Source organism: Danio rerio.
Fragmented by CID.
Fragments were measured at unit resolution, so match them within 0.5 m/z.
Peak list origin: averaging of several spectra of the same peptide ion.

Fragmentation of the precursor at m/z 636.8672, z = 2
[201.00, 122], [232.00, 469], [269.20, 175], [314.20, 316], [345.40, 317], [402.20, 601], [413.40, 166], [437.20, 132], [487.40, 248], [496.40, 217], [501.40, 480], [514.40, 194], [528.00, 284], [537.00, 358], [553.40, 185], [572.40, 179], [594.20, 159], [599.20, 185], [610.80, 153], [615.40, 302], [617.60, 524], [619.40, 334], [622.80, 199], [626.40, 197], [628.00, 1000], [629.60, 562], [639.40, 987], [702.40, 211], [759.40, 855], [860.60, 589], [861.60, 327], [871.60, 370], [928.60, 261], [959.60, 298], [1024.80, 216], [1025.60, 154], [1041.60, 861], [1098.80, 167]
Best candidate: TVIVTGSNVGIGR [confident]
Modified residues: none | Elemental formula: C54H97N17O18
Peak labels:
- y2+ +GR, 232.00
- y3+ +I, 345.40
- y4+ +G, 402.20
- y5+ +V, 501.40
- y6+ +N, 615.40
- y7+ +S, 702.40
- y8+ +G, 759.40
- y9+ +T, 860.60
- y10+ +V, 959.60
- y11++ +I, 537.00
- b2+ +TV, 201.00
- b3+ +I, 314.20
- b4+ +V, 413.40
- b5+ +T, 514.40
- b9+, 871.60
- b10+ +G, 928.60
- b11+ +I, 1041.60
- b12+ +G, 1098.80
- y11-H2O++, 528.00
- b5-H2O+, 496.40
- b6-H2O+, 553.40
- p-H2O++, 628.00
- y9+ isotope, 861.60